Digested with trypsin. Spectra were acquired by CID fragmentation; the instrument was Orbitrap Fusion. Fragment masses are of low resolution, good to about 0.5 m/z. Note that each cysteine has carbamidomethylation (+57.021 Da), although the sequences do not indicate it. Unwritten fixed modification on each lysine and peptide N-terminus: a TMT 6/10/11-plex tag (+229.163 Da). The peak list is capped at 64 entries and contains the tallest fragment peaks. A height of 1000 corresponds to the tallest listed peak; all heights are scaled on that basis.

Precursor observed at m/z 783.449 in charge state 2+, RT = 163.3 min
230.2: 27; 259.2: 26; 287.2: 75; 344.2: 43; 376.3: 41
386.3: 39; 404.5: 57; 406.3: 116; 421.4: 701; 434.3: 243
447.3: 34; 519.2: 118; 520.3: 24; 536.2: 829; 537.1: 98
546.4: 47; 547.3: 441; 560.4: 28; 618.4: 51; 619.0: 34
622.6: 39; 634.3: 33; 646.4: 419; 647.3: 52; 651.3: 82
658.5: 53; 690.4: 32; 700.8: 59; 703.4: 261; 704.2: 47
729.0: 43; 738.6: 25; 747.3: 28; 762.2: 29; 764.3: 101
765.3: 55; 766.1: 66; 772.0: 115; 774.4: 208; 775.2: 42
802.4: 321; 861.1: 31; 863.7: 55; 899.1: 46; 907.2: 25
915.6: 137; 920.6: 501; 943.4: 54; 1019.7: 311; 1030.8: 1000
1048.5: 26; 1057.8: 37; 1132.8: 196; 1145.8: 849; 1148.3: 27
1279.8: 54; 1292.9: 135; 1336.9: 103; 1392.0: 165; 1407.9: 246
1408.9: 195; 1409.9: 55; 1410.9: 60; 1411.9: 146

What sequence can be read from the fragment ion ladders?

The 2+ precursor ion, m/z 783.449, has neutral mass 1564.883 Da.

The y ions, taken from the C-terminus, build up from water plus a proton (19.018):
y? 421.4: +402.4 = residues left unassigned
y? 536.2: +114.8 = D
y? 651.3: +115.1 = D
y? 764.3: +113.0 = L/I
y? 863.7: +99.4 = V
y? 920.6: +56.9 = G
y? 1019.7: +99.1 = V
y? 1132.8: +113.1 = L/I
y? 1279.8: +147.0 = F
Remainder from the last y ion to MH+: 286.1 = G with the terminal +229.16

b ladder, starting at 1.007 for a proton, read from the N-terminus:
b1 287.2: +286.2 = G with the terminal +229.16
b2 434.3: +147.1 = F
b3 547.3: +113.0 = L/I
b4 646.4: +99.1 = V
b5 703.4: +57.0 = G
b6 802.4: +99.0 = V
b7 915.6: +113.2 = L/I
b8 1030.8: +115.2 = D
b9 1145.8: +115.0 = D
b10 1292.9: +147.1 = F
b11 1392.0: +99.1 = V
From the last b ion to the whole peptide (MH+, less water): 155.9 = R

The matched peptide is GFLVGVLDDFVR, calculated mass 1564.882 Da. Note that the steps do not separate L from I.

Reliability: confident, 99%
Identified fragments: 421.4 -> y3, 536.2 -> y4, 651.3 -> y5, 764.3 -> y6, 863.7 -> y7, 920.6 -> y8, 1019.7 -> y9, 1132.8 -> y10, 1279.8 -> y11, 287.2 -> b1, 434.3 -> b2, 547.3 -> b3, 646.4 -> b4, 703.4 -> b5, 802.4 -> b6, 915.6 -> b7, 1030.8 -> b8, 1145.8 -> b9, 1292.9 -> b10, 1392.0 -> b11, 634.3 -> y5-NH3, 259.2 -> a1, 406.3 -> a2, 618.4 -> a4, 519.2 -> y4-NH3 or a3, 774.4 -> p-H2O^2, 537.1 -> y4 13C, 647.3 -> b4 13C, 704.2 -> b5 13C, 765.3 -> y6 13C